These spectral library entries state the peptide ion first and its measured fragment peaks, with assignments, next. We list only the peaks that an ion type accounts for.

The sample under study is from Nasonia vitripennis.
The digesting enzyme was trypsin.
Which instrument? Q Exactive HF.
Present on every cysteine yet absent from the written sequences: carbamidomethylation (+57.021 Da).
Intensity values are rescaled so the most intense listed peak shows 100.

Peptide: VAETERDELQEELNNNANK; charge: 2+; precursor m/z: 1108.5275
244.13 4 y2-NH3
261.16 33 y2
332.19 18 y3
414.17 4 int NNNA
446.23 17 y4
543.25 8 y5-NH3
560.28 16 y5
657.30 10 y6-NH3
674.32 28 y6
686.35 7 b6
715.32 8 b12²⁺
770.38 4 y7-NH3
787.41 22 y7
801.37 16 b7
843.90 9 y14²⁺
899.42 4 y8-NH3
916.44 17 y8
930.41 22 b8
958.95 15 y16²⁺
969.93 7 b17-NH3²⁺
978.45 11 b17²⁺
1026.49 4 b9-NH3
1027.47 9 y9-H2O
1043.49 35 b9
1045.49 27 y9
1100.01 100 precursor-NH3²⁺
1156.51 4 y10-NH3
1171.56 34 b10
1272.60 7 a11
1286.63 7 y11
1300.60 40 b11
1415.67 8 y12
1429.64 44 b12
1542.72 43 b13
1656.76 25 b14
1770.82 17 b15
1884.85 12 b16
1955.90 14 b17
Certainty: 0.99

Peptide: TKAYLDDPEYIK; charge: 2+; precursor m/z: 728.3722
129.10 100 y1-H2O
130.09 13 y1-NH3
136.08 16 Imm-Y
147.11 24 y1
212.14 10 b2-H2O
213.12 3 b2-NH3
230.15 38 b2
260.20 7 y2
283.18 7 b3-H2O
284.16 12 b3-NH3
301.19 20 b3
390.16 9 int PEY
423.26 9 y3
464.25 7 b4
503.25 6 int PEYI
577.33 3 b5
649.35 70 y5
677.85 6 y11²⁺
764.38 9 y6
807.39 14 b7
879.40 16 y7
992.49 22 y8
1033.48 6 b9
1155.55 25 y9
1196.54 7 b10
1226.59 53 y10
Certainty: 0.99

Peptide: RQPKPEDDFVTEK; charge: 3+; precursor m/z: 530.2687
120.08 22 Imm-F
129.10 100 y1-H2O
130.09 38 y1-NH3
147.11 63 y1
258.14 24 y2-H2O
276.16 7 y2
285.17 41 b2
368.71 6 b6²⁺
377.20 11 y3
483.74 9 b8²⁺
510.31 43 b4
540.25 21 y9²⁺
557.27 21 b9²⁺
648.33 6 b11-H2O²⁺
853.40 7 y7
1079.50 11 y9
Certainty: 0.99